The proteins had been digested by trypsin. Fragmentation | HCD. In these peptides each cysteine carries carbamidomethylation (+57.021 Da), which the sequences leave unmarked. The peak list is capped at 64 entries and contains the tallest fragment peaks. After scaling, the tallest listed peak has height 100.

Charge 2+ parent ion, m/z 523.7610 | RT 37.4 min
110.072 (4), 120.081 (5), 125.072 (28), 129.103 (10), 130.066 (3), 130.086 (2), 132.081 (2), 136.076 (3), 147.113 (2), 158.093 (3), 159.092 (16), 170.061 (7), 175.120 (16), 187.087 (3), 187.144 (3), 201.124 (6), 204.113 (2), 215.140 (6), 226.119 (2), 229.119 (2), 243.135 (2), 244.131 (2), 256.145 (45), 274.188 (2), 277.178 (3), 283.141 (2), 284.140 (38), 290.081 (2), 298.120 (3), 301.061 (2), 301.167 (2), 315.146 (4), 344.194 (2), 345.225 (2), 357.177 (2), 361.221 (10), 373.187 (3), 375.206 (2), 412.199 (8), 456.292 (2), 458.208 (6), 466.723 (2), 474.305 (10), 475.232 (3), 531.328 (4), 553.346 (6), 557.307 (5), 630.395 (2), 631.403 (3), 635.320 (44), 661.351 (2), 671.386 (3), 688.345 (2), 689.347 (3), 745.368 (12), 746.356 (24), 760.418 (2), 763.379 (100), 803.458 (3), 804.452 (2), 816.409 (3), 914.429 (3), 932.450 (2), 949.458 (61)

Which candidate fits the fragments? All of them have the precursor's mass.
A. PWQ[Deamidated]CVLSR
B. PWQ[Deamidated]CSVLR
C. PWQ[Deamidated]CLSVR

Option C. Matched b and y ions: 6 for A, 6 for B and 8 for C.

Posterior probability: 0.99
Labelled peaks:
- y1-NH3, 158.093
- imm W, 159.092
- y1, 175.120
- int LS, 201.124
- a2, 256.145
- y2, 274.188
- b2, 284.140
- int Q[Deamidated]C, 290.081
- y3-NH3, 344.194
- y3, 361.221
- y6-H2O 2+, 373.187
- y4-H2O, 456.292
- y7-NH3 2+, 466.723
- y4, 474.305
- y7 2+, 475.232
- y6-H2O, 745.368
- y6-NH3, 746.356
- y6, 763.379
- y7, 949.458